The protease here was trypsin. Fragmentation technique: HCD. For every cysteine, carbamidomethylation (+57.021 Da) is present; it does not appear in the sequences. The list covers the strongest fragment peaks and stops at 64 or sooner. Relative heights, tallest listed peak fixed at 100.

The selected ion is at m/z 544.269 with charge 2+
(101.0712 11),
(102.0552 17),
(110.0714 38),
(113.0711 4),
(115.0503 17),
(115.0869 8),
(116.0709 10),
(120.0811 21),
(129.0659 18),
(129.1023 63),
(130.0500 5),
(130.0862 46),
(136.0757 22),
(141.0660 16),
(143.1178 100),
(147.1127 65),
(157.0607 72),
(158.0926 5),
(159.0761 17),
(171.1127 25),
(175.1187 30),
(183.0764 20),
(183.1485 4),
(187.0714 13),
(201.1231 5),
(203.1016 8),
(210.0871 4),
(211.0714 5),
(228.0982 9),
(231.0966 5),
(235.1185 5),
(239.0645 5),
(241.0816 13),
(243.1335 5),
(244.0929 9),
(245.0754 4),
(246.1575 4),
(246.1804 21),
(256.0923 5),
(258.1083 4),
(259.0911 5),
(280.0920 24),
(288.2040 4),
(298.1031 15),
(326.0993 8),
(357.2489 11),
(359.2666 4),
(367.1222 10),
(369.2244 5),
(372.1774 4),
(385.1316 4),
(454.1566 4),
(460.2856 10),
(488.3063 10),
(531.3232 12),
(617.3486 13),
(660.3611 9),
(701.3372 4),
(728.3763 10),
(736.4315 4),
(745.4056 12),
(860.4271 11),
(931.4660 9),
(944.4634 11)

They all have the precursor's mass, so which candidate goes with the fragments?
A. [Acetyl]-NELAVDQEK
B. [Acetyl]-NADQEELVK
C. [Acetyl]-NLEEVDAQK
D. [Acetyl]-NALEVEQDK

Answer: B

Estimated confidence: 99%
Explained peaks: y1 = 147.1127; y2 = 246.1804; y3 = 359.2666; y4 = 488.3063; y5 = 617.3486; y6 = 745.4056; y7 = 860.4271; y8 = 931.4660; b1 = 157.0607; b2 = 228.0982; y1-H2O = 129.1023; y1-NH3 = 130.0862; y6-NH3 = 728.3763; b2-H2O = 210.0871; b2-NH3 = 211.0714; b3-NH3 = 326.0993; b4-NH3 = 454.1566; a1 = 129.0659; internal EEL = 372.1774; Q immonium = 101.0712; E immonium = 102.0552